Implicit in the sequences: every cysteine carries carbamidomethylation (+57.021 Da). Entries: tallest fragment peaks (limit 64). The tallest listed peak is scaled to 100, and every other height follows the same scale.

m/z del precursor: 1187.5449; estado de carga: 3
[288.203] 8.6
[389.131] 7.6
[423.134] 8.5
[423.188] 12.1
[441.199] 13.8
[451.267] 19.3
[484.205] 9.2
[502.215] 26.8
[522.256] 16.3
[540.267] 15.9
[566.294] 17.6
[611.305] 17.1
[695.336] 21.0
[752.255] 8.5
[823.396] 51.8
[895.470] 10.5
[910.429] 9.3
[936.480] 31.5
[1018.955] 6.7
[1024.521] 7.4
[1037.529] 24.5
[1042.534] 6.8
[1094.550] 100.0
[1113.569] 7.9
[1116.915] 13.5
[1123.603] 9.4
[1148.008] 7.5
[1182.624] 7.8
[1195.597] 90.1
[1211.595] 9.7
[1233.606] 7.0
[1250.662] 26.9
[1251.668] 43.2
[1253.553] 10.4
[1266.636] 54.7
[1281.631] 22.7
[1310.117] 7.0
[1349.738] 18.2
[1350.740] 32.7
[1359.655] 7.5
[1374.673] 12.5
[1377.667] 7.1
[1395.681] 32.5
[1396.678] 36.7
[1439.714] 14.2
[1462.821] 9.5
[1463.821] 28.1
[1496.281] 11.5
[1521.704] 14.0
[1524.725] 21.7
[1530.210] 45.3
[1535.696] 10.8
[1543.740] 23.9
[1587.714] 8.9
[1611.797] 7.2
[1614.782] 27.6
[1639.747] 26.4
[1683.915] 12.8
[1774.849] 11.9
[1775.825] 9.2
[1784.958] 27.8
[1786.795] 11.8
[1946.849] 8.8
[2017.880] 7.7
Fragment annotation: 288.203 is y(2), 389.131 is int. N(+0.98)GTD, 423.134 is int. CFD, 441.199 is int. PEDV, 451.267 is y(3), 484.205 is b(5)-H2O, 502.215 is b(5), 566.294 is y(4), 695.336 is y(5), 823.396 is y(6), 936.480 is y(7), 1018.955 is b(18)(2+), 1037.529 is y(8), 1094.550 is y(9), 1148.008 is b(20)(2+), 1195.597 is y(10), 1211.595 is b(11), 1266.636 is y(11), 1310.117 is y(22)(2+), 1359.655 is y(23)(2+), 1377.667 is y(12)-H2O, 1395.681 is y(12), 1396.678 is b(13), 1521.704 is y(26)-NH3(2+), 1524.725 is y(13), 1530.210 is y(26)(2+), 1543.740 is b(14), 1587.714 is y(27)(2+), 1614.782 is b(15), 1639.747 is y(14), 1946.849 is y(16), 2017.880 is y(17)
Shortlist:
1. LN(+0.98)GTDPEDVIRNAFACFDEEATGTIQEDYLR 99%
PTMs: deamidation on N2
Error: +2.2 ppm
Bond coverage: 21 of 30

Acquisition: Sample origin: Homo sapiens. Experimental condition: strain: HEK293T; material: cells; treatment: MAGED2 R446C bait; genotype: MAGED2 R446C. The sample was digested using trypsin. Precursors were fragmented using HCD.